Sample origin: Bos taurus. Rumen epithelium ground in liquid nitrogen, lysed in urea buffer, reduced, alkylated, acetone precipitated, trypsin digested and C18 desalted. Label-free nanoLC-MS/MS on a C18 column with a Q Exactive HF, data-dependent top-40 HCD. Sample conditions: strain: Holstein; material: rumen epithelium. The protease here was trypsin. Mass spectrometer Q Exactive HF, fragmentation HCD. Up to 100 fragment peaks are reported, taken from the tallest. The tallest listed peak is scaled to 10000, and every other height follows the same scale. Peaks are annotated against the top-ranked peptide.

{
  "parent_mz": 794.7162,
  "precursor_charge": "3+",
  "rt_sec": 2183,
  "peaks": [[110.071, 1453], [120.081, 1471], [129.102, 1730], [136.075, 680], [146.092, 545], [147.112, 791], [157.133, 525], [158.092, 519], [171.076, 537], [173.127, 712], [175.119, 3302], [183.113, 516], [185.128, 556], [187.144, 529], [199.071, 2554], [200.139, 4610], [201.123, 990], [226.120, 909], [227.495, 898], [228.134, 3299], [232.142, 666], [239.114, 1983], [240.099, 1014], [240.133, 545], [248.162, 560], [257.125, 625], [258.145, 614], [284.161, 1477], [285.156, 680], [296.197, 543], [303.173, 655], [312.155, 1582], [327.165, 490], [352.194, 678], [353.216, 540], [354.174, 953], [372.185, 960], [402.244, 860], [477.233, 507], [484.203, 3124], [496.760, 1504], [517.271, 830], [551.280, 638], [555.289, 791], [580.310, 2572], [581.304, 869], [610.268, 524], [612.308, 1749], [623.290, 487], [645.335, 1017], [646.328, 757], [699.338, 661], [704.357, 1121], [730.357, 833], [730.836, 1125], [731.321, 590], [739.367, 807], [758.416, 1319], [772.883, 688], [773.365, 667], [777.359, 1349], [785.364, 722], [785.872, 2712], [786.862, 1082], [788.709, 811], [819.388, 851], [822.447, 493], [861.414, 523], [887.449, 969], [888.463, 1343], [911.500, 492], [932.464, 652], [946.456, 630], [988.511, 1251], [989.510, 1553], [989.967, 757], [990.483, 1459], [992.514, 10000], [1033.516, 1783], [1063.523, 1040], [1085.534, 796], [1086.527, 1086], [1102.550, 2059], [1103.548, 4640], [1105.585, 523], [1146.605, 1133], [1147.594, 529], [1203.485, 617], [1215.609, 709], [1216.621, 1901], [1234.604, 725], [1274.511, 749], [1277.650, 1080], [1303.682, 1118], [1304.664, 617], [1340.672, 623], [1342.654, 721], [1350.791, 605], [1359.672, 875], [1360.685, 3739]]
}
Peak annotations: y1 +R = 175.119, y2 +G = 232.142, y6 = 704.357, y7 +D = 819.388, y8 +I = 932.464, y9 +T = 1033.516, y9^2 = 517.271, y10 +L = 1146.605, y12 +GH = 1340.672, y13^2 +H = 739.367, y15^2 +DE = 861.414, y17^2 +GI = 946.456, y18^2 +S = 989.967, y19^2 +F = 1063.523, b2 +QQ = 257.125, y1-NH3 = 158.092, y13-H2O^2 = 730.357, b2-H2O = 239.114, b2-NH3 = 240.099, b11-NH3^2 = 610.268, b14-H2O^2 = 773.365, prec-H2O^3 = 788.709, internal-SGI-H2O = 240.133, internal-SGI = 258.145, imm H = 110.071, imm F = 120.081
What it could be:
- QQFSGIDEHGHLTIDTELEGR (confidence 0.99)
Share of listed intensity explained: 21%
Cleavages seen: 13 of 20
Protein's organism: Bos taurus